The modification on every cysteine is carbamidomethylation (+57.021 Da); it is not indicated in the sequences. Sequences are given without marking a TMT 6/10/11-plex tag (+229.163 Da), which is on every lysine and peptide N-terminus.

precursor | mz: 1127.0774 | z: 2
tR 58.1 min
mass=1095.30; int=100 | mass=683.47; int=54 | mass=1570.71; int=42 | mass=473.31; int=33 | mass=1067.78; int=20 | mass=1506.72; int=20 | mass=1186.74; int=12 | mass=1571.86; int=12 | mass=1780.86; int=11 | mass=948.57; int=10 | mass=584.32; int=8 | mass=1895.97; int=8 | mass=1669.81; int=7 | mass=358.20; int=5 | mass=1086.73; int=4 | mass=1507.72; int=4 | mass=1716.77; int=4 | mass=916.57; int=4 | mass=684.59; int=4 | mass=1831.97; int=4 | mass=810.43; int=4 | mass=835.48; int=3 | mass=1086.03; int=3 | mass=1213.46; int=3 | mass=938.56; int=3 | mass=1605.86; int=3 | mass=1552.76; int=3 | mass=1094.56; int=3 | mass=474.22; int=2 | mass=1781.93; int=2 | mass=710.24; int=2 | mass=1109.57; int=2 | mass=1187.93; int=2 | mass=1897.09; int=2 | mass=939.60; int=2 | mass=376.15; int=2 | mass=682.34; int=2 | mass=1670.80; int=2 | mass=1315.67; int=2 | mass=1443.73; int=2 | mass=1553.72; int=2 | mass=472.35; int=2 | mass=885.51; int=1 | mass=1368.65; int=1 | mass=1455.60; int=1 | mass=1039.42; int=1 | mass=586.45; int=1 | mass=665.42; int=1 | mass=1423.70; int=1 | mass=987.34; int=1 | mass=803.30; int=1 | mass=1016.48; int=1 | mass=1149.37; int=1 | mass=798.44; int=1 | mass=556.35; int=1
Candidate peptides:
1) QPEPEQEP(ox)GMSDPLPK, 0.75
2) QPEPEQEPGM(ox)SDPLPK, 0.20
Taxon: Homo sapiens
Labelled peaks (top candidate): 473.31 (y2), 586.45 (y3), 683.47 (y4), 885.51 (y6), 1186.74 (y9), 1669.81 (y13), 835.48 (y13 2+), 1895.97 (y15), 948.57 (y15 2+), 358.20 (b1), 584.32 (b3), 810.43 (b5), 938.56 (b6), 1067.78 (b7), 1368.65 (b10), 1570.71 (b12), 1780.86 (b14), 665.42 (y4-H2O), 1552.76 (b12-H2O), 556.35 (a3), 474.22 (y2 M+1), 684.59 (y4 M+1), 939.60 (b6 M+1), 1187.93 (y9 M+1), 1571.86 (b12 M+1), 1670.80 (y13 M+1), 1897.09 (y15 M+1)

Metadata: The analysed material came from Homo sapiens. The sample: material: bronchoalveolar lavage fluid supernatant; mixed groups: active TB pretreatment and end of treatment in one TMT set; extract: albumin and IgG depleted, C18 StageTip fractionated peptides; fraction: fraction 2. The digestion used trypsin. Fragment spectra were generated by CID and measured on Orbitrap Fusion Lumos. Expect fragment mass errors of up to 0.5 m/z.